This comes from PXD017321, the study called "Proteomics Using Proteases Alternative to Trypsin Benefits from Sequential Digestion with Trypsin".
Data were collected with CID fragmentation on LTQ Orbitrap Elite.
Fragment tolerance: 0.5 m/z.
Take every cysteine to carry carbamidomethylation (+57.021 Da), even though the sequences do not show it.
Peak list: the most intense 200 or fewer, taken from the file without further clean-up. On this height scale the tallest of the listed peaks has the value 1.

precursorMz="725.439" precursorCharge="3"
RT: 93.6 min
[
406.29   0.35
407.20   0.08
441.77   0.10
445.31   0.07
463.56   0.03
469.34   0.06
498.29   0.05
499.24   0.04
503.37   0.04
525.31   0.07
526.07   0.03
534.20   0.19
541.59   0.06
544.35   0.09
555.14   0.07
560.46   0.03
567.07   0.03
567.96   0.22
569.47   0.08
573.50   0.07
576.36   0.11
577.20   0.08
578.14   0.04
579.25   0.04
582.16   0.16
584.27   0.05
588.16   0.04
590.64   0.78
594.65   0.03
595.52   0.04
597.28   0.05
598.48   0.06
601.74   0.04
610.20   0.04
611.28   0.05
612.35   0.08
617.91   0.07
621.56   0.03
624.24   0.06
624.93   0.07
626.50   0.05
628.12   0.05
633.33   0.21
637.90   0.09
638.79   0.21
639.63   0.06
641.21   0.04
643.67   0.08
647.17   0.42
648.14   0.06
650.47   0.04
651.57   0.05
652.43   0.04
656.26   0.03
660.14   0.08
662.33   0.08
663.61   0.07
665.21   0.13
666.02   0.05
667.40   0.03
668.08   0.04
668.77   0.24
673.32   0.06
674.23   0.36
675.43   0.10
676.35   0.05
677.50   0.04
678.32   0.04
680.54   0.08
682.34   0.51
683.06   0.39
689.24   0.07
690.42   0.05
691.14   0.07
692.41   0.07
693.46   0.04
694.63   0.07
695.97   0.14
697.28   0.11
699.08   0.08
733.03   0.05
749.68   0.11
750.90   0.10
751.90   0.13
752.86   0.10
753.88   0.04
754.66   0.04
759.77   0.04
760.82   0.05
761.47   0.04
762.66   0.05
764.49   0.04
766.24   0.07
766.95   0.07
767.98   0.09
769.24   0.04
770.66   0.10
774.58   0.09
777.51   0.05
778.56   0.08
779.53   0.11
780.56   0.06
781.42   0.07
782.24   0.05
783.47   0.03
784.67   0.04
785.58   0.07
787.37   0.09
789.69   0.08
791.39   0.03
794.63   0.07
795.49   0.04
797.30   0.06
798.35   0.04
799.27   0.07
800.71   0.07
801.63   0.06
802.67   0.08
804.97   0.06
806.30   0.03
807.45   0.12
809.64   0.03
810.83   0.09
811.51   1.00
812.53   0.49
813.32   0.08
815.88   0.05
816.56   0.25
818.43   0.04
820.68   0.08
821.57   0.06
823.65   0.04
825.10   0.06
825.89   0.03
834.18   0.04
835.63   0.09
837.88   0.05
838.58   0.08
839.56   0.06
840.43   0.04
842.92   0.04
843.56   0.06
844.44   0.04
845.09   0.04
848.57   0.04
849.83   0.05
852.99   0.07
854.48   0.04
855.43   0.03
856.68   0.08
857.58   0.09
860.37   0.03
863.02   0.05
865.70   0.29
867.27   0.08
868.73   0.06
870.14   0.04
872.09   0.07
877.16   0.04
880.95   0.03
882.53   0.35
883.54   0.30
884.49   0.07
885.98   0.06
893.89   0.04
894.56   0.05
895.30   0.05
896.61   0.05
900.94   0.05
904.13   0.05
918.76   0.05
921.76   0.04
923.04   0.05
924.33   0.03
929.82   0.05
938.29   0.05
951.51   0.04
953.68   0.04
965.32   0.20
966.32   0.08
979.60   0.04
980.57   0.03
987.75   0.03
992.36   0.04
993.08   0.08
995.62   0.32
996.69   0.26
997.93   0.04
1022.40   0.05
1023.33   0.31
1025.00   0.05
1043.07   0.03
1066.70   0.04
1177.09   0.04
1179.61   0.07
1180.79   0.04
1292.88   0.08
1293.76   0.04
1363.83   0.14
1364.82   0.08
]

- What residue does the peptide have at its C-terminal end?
  Leucine or isoleucine, L/I.

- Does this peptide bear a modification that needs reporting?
  No, none to report.

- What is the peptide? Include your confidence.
  GVLKAVGNVNNIIAPAVVKANL
Confidence: near certain

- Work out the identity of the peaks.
  445.31	y4
544.35	y5
811.51	y8
406.29	y8^2
882.53	y9
441.77	y9^2
995.62	y10
668.77	y13^2
469.34	b5
838.58	b9
590.64	b12^2
1292.88	b13
647.17	b13^2
1363.83	b14
682.34	b14^2
865.70	b18^2
965.32	b20^2
856.68	b18-H2O^2
812.53	y8 M+1
996.69	y10 M+1
1293.76	b13 M+1
1364.82	b14 M+1

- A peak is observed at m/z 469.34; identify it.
  The signal at m/z 469.34 is annotated b5: the first 5 residues (GVLKA), charge 1+.

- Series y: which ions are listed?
  y4, y5, y8, y9, y10 and y13.